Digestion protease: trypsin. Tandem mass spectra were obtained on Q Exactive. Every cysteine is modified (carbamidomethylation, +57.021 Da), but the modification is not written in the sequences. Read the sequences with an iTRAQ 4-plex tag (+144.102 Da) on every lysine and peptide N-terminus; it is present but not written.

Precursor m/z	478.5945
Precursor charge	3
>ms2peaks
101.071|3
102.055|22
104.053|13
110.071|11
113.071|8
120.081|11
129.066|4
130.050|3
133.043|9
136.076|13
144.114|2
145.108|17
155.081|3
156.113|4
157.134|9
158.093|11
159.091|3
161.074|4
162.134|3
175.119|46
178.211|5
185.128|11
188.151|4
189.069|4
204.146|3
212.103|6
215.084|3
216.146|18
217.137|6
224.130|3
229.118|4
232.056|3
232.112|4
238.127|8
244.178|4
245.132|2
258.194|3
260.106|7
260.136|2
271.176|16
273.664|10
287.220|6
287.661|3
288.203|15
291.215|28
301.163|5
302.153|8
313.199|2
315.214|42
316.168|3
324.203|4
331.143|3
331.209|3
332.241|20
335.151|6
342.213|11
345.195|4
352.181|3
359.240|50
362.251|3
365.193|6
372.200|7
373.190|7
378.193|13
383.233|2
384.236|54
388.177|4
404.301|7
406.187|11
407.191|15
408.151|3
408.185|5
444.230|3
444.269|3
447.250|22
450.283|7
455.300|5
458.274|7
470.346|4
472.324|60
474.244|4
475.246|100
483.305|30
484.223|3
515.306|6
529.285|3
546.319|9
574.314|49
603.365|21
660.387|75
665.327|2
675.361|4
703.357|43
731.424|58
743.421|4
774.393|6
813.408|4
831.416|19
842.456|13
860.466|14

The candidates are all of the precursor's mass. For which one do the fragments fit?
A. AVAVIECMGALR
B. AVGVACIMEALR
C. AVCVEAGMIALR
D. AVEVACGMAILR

It's C: AVCVEAGMIALR. The counts of b and y ions that match are 5 for A, 5 for B, 15 for C and 9 for D.

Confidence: very high
Fragment ions: 475.246 (b3), 660.387 (y6), 472.324 (y4), 731.424 (y7), 359.240 (y3), 574.314 (b4), 175.119 (y1), 703.357 (b5), 315.214 (b2), 102.055 (E immonium), 447.250 (a3), 603.365 (y5), 831.416 (b7), 216.146 (b1), 145.108 (whole tag), 271.176 (y2-NH3), 288.203 (y2), 860.466 (y8), 842.456 (y8-H2O), 104.053 (M immonium), 342.213 (y3-NH3), 185.128 (internal-IA), 158.093 (y1-NH3), 133.043 (C(cam) immonium), 157.134 (internal-IA-CO), 546.319 (a4), 302.153 (internal-GMI), 260.106 (internal-VC), 373.190 (internal-AGMI), 217.137 (internal-MI-CO), 774.393 (b6), 287.220 (a2), 455.300 (y4-NH3), 229.118 (internal-VE), 189.069 (internal-GM), 161.074 (internal-GM-CO), 813.408 (b7-H2O), 188.151 (a1), 675.361 (a5), 129.066 (internal-AG), 232.112 (internal-VC-CO), 316.168 (internal-MIA), 101.071 (internal-AG-CO), 245.132 (internal-MI)